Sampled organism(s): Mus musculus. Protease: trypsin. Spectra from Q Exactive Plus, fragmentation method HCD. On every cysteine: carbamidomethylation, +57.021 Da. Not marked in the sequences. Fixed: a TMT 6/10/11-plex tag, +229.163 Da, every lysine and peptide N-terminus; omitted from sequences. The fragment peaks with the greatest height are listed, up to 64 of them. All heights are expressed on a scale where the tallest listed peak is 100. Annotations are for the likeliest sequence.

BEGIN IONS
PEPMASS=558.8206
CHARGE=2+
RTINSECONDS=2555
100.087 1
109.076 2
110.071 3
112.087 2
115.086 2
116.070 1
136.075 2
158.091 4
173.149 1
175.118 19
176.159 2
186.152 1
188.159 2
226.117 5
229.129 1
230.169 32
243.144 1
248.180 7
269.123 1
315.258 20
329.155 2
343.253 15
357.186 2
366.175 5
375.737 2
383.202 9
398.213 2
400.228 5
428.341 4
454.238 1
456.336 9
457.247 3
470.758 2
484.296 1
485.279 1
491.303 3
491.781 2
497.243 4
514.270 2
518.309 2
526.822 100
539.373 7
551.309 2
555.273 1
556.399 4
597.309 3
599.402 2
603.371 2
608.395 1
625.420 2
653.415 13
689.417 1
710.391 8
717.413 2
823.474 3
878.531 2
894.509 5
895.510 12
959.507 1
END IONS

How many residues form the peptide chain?
7 amino acid residues.

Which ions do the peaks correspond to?
175.118  y1
400.228  y3
514.270  y4
343.253  b1
456.336  b2
603.371  b3
717.413  b4
158.091  y1-NH3
383.202  y3-NH3
497.243  y4-NH3
597.309  y5-CH4SO
710.391  y6-CH4SO
539.373  b3-CH4SO
653.415  b4-CH4SO
878.531  b6-CH4SO
315.258  a1
428.341  a2
689.417  a4
526.822  precursor-CH4SO²⁺
112.087  Imm-R-NH3
230.169  intact tag

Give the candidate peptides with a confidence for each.
ILM(ox)NPQR (confidence 0.98)

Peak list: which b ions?
b1, b2, b3 and b4.

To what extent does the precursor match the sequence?
Calculated m/z 558.8235 implies an error of -5.2 ppm.

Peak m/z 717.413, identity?
Peak m/z 717.413 -> b4: the first 4 residues (ILMN), charge 1+.